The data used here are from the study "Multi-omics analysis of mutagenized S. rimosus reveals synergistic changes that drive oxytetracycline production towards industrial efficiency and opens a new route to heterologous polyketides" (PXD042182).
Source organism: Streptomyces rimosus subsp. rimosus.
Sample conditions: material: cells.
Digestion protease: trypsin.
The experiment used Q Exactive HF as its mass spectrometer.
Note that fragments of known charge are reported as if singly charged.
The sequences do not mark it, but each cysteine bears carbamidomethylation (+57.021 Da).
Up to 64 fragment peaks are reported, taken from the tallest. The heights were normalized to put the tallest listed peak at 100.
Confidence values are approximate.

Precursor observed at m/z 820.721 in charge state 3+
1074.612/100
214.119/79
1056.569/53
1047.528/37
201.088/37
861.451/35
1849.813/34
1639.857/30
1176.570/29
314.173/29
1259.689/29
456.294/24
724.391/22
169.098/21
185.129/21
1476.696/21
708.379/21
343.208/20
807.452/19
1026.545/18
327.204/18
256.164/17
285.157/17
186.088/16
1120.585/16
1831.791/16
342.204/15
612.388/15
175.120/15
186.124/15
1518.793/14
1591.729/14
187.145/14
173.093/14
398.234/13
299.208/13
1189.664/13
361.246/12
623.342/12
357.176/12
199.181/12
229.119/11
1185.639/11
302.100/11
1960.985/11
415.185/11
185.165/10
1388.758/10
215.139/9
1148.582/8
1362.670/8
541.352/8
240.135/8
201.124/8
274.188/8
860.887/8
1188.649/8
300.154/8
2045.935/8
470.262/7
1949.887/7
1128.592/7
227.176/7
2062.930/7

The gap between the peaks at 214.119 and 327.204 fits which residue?
The match is leucine or isoleucine (L/I): gap 113.085, residue mass 113.084.

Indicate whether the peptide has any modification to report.
No reportable modification.

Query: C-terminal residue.
That is lysine (K).

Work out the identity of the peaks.
361.25 [y3+ +TIK] | 623.34 [y5+ +FD] | 724.39 [y6+ +T] | 861.45 [y7+ +H] | 1047.53 [y8+ +W] | 1176.57 [y9+ +E] | 1476.70 [y11+ +NW] | 1591.73 [y12+ +D] | 860.89 [y13++ +E] | 1849.81 [y14+ +E] | 2062.93 [y16+ +NV] | 214.12 [b3+ +AAA] | 327.20 [b4+ +L] | 1831.79 [y14-H2O+] | 186.12 [a3+] | 299.21 [a4+] | 285.16 [int ANV]

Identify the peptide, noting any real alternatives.
AAALANVEEDNWEWHTFDTIK
P(correct): 0.99